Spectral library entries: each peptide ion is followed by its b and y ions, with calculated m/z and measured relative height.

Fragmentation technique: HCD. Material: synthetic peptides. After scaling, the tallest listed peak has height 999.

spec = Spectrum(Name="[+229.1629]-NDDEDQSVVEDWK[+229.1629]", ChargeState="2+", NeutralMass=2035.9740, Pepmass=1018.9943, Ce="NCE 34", ms2={
    344.213: (110, "b1"),
    376.276: (290, "y1"),
    459.240: (240, "b2"),
    562.355: (999, "y2"),
    574.267: (350, "b3"),
    677.382: (150, "y3"),
    703.310: (80, "b4"),
    806.425: (130, "y4"),
    818.337: (350, "b5"),
    905.493: (120, "y5"),
    946.395: (80, "b6"),
    1004.561: (40, "y6"),
    1033.427: (90, "b7"),
    1091.593: (50, "y7"),
    1132.496: (80, "b8"),
    1219.652: (80, "y8"),
    1231.564: (70, "b9"),
    1334.679: (20, "y9"),
    1360.607: (30, "b10"),
    1463.722: (30, "y10"),
    1475.634: (100, "b11"),
    1578.749: (10, "y11")
})

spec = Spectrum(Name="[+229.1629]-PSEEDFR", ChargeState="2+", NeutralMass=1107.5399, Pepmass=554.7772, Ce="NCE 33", ms2={
    175.119: (100, "y1"),
    322.187: (999, "y2"),
    437.214: (20, "y3"),
    543.298: (50, "b3"),
    566.257: (20, "y4"),
    672.340: (50, "b4"),
    787.367: (789, "b5"),
    934.436: (40, "b6")
})

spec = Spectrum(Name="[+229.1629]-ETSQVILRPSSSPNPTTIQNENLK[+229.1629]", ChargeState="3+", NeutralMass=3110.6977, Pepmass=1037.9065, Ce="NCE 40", ms2={
    359.213: (649, "b1"),
    376.276: (999, "y1"),
    460.260: (200, "b2"),
    489.360: (390, "y2"),
    547.292: (230, "b3"),
    578.848: (90, "b8++"),
    603.403: (410, "y3"),
    675.351: (869, "b4"),
    732.445: (260, "y4"),
    757.922: (90, "b12++"),
    774.419: (949, "b5"),
    846.488: (300, "y5"),
    863.470: (420, "b14++"),
    886.473: (60, "y14++"),
    887.504: (639, "b6"),
    911.997: (90, "b15++"),
    962.521: (130, "b16++"),
    974.547: (330, "y6"),
    1000.588: (360, "b7"),
    1013.044: (80, "b17++"),
    1087.631: (110, "y7"),
    1133.616: (70, "b19++"),
    1156.689: (120, "b8"),
    1188.679: (60, "y8"),
    1386.779: (100, "y10"),
    1725.933: (130, "b14")
})

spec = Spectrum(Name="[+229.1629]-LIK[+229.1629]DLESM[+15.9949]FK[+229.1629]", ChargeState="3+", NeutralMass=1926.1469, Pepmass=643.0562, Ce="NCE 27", ms2={
    335.693: (20, "y3++"),
    343.254: (70, "b1"),
    376.276: (90, "y1"),
    379.209: (20, "y4++"),
    407.302: (50, "b3++"),
    456.338: (40, "b2"),
    464.815: (999, "b4++"),
    521.357: (230, "b5++"),
    523.344: (80, "y2"),
    585.879: (529, "b6++"),
    629.395: (100, "b7++"),
    670.380: (30, "y3"),
    702.912: (80, "b8++"),
    736.415: (20, "y8++"),
    757.412: (120, "y4"),
    776.446: (40, "b9++"),
    792.957: (60, "y9++"),
    999.538: (150, "y6")
})

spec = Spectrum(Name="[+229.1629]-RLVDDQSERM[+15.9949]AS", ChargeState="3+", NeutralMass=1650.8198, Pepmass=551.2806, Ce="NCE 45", ms2={
    106.050: (60, "y1"),
    177.087: (40, "y2"),
    193.639: (160, "b1++"),
    250.181: (50, "b2++"),
    299.716: (60, "b3++"),
    357.229: (619, "b4++"),
    386.271: (50, "b1"),
    414.742: (999, "b5++"),
    478.772: (150, "b6++"),
    499.355: (10, "b2"),
    522.288: (160, "b7++"),
    586.809: (200, "b8++"),
    598.424: (20, "b3"),
    696.298: (10, "y6"),
    713.451: (40, "b4"),
    828.478: (70, "b5"),
    1043.568: (10, "b7"),
    1172.611: (10, "b8")
})

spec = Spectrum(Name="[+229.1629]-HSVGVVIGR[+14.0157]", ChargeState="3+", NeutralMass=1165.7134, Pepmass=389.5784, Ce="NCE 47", ms2={
    184.118: (310, "b1++"),
    189.135: (519, "y1"),
    227.634: (140, "b2++"),
    246.156: (260, "y2"),
    305.679: (20, "b4++"),
    359.240: (370, "y3"),
    367.229: (999, "b1"),
    454.261: (609, "b2"),
    458.309: (270, "y4"),
    553.330: (130, "b3"),
    557.377: (30, "y5"),
    610.351: (180, "b4"),
    614.398: (90, "y6")
})

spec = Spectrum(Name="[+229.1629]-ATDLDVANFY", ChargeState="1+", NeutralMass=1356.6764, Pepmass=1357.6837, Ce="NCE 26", ms2={
    301.207: (50, "b1"),
    402.255: (50, "b2"),
    517.282: (370, "b3"),
    630.366: (170, "b4"),
    745.393: (999, "b5"),
    844.461: (769, "b6"),
    915.498: (679, "b7"),
    1029.541: (689, "b8"),
    1176.610: (739, "b9")
})

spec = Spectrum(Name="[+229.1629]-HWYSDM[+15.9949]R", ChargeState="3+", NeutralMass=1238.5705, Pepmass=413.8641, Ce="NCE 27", ms2={
    175.119: (40, "y1"),
    184.118: (90, "b1++"),
    277.158: (310, "b2++"),
    322.154: (390, "y2"),
    344.142: (20, "y5++"),
    358.690: (100, "b3++"),
    367.229: (999, "b1"),
    402.206: (50, "b4++"),
    437.181: (90, "y3"),
    459.719: (210, "b5++"),
    524.213: (440, "y4"),
    553.308: (340, "b2"),
    687.277: (190, "y5"),
    716.372: (20, "b3"),
    873.356: (20, "y6")
})

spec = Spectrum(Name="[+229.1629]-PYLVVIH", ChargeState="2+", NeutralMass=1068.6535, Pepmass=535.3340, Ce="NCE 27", ms2={
    156.077: (999, "y1"),
    269.161: (300, "y2"),
    368.229: (50, "y3"),
    490.286: (20, "b2"),
    603.370: (110, "b3"),
    702.439: (330, "b4"),
    801.507: (669, "b5"),
    914.591: (649, "b6")
})

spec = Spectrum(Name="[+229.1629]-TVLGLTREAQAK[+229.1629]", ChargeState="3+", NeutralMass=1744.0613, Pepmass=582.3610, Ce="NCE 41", ms2={
    224.160: (20, "y2++"),
    331.218: (539, "b1"),
    376.276: (569, "y1"),
    430.286: (579, "b2"),
    447.313: (699, "y2"),
    466.280: (40, "y6++"),
    485.816: (190, "b7++"),
    516.804: (50, "y7++"),
    543.370: (460, "b3"),
    550.337: (80, "b8++"),
    573.346: (20, "y8++"),
    575.371: (390, "y3"),
    585.856: (50, "b9++"),
    600.392: (999, "b4"),
    601.856: (230, "y9++"),
    646.409: (480, "y4"),
    649.885: (210, "b10++"),
    658.398: (330, "y10++"),
    707.933: (270, "y11++"),
    713.476: (589, "b5"),
    775.451: (380, "y5"),
    814.524: (190, "b6"),
    1170.704: (20, "b9"),
    1202.705: (90, "y9"),
    1298.763: (60, "b10"),
    1315.790: (50, "y10"),
    1369.800: (30, "b11")
})

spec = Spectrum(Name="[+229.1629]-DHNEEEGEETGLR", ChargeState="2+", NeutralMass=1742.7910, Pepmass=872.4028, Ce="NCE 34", ms2={
    175.119: (410, "y1"),
    345.197: (999, "b1"),
    446.272: (500, "y4"),
    482.256: (310, "b2"),
    520.728: (80, "b7++"),
    575.315: (280, "y5"),
    585.249: (70, "b8++"),
    596.299: (220, "b3"),
    649.770: (100, "b9++"),
    700.294: (240, "b10++"),
    725.342: (220, "b4"),
    728.805: (90, "b11++"),
    761.379: (440, "y7"),
    854.384: (270, "b5"),
    890.421: (190, "y8"),
    983.427: (310, "b6"),
    1019.464: (260, "y9"),
    1148.507: (160, "y10"),
    1169.491: (210, "b8"),
    1262.550: (250, "y11"),
    1298.533: (200, "b9"),
    1399.581: (729, "b10")
})

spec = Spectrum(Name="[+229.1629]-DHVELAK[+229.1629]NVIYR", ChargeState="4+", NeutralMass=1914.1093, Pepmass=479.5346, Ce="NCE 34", ms2={
    175.119: (100, "y1"),
    241.632: (280, "b2++"),
    291.166: (160, "b3++"),
    338.182: (50, "y2"),
    345.197: (210, "b1"),
    355.687: (420, "b4++"),
    412.229: (100, "b5++"),
    417.920: (90, "b7+++"),
    447.748: (20, "b6++"),
    451.266: (140, "y3"),
    455.935: (70, "b8+++"),
    482.256: (999, "b2"),
    488.957: (40, "b9+++"),
    511.321: (190, "y6++"),
    524.314: (10, "y11+++"),
    546.840: (410, "y7++"),
    550.335: (40, "y4"),
    581.324: (60, "b3"),
    603.382: (559, "y8++"),
    626.377: (10, "b7++"),
    664.378: (90, "y5"),
    667.903: (689, "y9++"),
    683.398: (20, "b8++"),
    710.367: (60, "b4"),
    717.438: (70, "y10++")
})

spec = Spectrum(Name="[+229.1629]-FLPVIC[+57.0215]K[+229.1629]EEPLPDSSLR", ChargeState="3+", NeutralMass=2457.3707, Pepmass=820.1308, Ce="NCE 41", ms2={
    175.119: (350, "y1"),
    288.203: (40, "y2"),
    375.235: (40, "y3"),
    377.239: (999, "b1"),
    462.267: (789, "y4"),
    490.323: (579, "b2"),
    577.294: (20, "y5"),
    587.375: (70, "b3"),
    658.912: (40, "b7++"),
    674.347: (170, "y6"),
    686.444: (190, "b4"),
    723.433: (90, "b8++"),
    750.417: (20, "y11++"),
    787.431: (30, "y7"),
    787.954: (130, "b9++"),
    799.528: (90, "b5"),
    830.432: (50, "y12++"),
    836.481: (50, "b10++"),
    884.484: (340, "y8"),
    886.974: (40, "y13++"),
    893.023: (40, "b11++"),
    936.509: (20, "y14++"),
    959.559: (20, "b6"),
    985.035: (130, "y15++"),
    999.063: (20, "b13++"),
    1013.526: (70, "y9"),
    1041.577: (30, "y16++"),
    1042.579: (10, "b14++"),
    1142.569: (60, "y10"),
    1499.827: (10, "y11"),
    1659.857: (20, "y12")
})

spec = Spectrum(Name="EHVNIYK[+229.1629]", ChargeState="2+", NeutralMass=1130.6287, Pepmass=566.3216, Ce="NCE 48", ms2={
    267.109: (999, "b2"),
    366.177: (228, "b3"),
    376.276: (402, "y1"),
    480.220: (22, "b4"),
    539.339: (423, "y2"),
    652.423: (130, "y3"),
    766.466: (119, "y4"),
    865.534: (54, "y5")
})